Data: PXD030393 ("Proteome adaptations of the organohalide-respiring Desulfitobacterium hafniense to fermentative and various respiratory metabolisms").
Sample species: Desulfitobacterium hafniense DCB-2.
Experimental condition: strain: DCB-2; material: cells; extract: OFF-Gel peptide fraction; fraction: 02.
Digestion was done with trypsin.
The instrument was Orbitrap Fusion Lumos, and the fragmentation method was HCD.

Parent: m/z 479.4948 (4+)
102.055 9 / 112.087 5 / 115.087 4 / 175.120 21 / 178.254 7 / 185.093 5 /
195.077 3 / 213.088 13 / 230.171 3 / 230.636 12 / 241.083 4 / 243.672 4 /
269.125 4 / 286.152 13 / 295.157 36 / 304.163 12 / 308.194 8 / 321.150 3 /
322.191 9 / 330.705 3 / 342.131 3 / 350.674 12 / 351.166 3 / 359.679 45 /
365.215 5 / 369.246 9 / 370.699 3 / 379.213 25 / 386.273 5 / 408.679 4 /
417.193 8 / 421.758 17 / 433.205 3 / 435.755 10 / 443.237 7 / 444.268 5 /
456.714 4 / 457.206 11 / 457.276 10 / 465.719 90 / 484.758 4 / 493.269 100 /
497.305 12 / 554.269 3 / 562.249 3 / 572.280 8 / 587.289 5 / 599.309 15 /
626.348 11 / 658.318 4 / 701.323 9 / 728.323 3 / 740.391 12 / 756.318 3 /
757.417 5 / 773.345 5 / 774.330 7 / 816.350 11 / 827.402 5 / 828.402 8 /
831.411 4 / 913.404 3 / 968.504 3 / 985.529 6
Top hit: [+229.1629]-RQENLDPDEERER (very high, 99%)
Elemental formula: C74[13C]4H128N25[15N]O30 | Theoretical neutral mass: 1913.9394 Da | Explained intensity: 81% | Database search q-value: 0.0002 | Source protein: Uncharacterized protein (Dhaf_2661, B8FW75) | Protein positions: 35-47 | Protein's organism: Desulfitobacterium hafniense | Precursor neutral mass: 1913.950 Da | Order not shown by the fragments: none
Fragment matches:
102.055: imm E
112.087: imm R-NH3
175.120: y1
185.093: internal-DP-CO
213.088: internal-DP
230.171: cleaved tag
230.636: y3²⁺
286.152: y2-H2O
295.157: y4²⁺
304.163: y2
322.191: b3²⁺
342.131: internal-PDE
350.674: y5-H2O²⁺
351.166: y5-NH3²⁺
359.679: y5²⁺
370.699: b4-NH3²⁺
379.213: b4²⁺
386.273: b1
408.679: y6-NH3²⁺
417.193: y6²⁺
435.755: b5²⁺
443.237: y3-NH3
456.714: y7-H2O²⁺
457.206: y7-NH3²⁺
465.719: y7²⁺
484.758: b6-NH3²⁺
493.269: b6²⁺
497.305: b2-NH3
572.280: y4-NH3
599.309: b8²⁺
626.348: b3-NH3
701.323: y11²⁺
740.391: b4-NH3
756.318: internal-PDEERE
757.417: b4
816.350: y6-NH3
913.404: y7-NH3
968.504: b6-NH3
985.529: b6